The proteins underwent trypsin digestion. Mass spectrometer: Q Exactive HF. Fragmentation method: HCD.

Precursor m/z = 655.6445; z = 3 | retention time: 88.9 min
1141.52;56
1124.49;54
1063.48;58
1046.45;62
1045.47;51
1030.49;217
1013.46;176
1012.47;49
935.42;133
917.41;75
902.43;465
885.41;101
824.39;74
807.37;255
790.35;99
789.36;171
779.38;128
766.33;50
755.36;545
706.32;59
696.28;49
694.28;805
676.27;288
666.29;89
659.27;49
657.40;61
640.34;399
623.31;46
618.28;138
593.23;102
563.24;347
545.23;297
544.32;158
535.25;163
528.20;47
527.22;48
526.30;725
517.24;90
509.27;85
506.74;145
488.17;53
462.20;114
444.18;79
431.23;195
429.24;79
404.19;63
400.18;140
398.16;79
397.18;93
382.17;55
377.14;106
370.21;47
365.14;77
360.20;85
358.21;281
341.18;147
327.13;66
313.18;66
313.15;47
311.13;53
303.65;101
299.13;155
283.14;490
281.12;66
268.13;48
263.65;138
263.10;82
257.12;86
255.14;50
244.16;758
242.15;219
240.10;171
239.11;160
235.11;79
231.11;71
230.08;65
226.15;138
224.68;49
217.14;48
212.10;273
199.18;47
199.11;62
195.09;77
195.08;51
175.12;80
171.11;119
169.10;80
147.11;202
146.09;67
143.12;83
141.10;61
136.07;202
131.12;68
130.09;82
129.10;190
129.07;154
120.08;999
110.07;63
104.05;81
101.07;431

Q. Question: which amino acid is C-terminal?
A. Lysine, symbol K.

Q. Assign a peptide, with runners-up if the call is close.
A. TPNSYMLQQFDNPANPK 99%

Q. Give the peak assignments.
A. 147.11 [y1], 244.16 [y2], 358.21 [y3], 429.24 [y4], 526.30 [y5], 263.65 [y5^2+], 640.34 [y6], 755.36 [y7], 902.43 [y8], 1030.49 [y9], 199.11 [b2], 313.15 [b3], 400.18 [b4], 563.24 [b5], 694.28 [b6], 807.37 [b7], 935.42 [b8], 1063.48 [b9], 129.10 [y1-H2O], 130.09 [y1-NH3], 226.15 [y2-H2O], 341.18 [y3-NH3], 509.27 [y5-NH3], 623.31 [y6-NH3], 1013.46 [y9-NH3], 506.74 [y9-H2O^2+], 1141.52 [y10-NH3], 382.17 [b4-H2O], 545.23 [b5-H2O], 676.27 [b6-H2O], 789.36 [b7-H2O], 790.35 [b7-NH3], 917.41 [b8-H2O], 1045.47 [b9-H2O], 1046.45 [b9-NH3], 171.11 [a2], 535.25 [a5], 666.29 [a6], 141.10 [int PA-CO], 169.10 [int PA], 212.10 [int PN], 230.08 [int DN], 235.11 [int FD-CO], 242.15 [int LQ], 257.12 [int QQ], 263.10 [int FD], 281.12 [int PNS-H2O], 283.14 [int NPA], 299.13 [int PNS], 327.13 [int DNP], 365.14 [int NSY], 370.21 [int LQQ], 377.14 [int FDN], 397.18 [int NPAN], 398.16 [int DNPA], 404.19 [int QQF], 462.20 [int PNSY], 593.23 [int PNSYM], 706.32 [int PNSYML], 101.07 [immonium Q], 104.05 [immonium M], 120.08 [immonium F], 136.07 [immonium Y]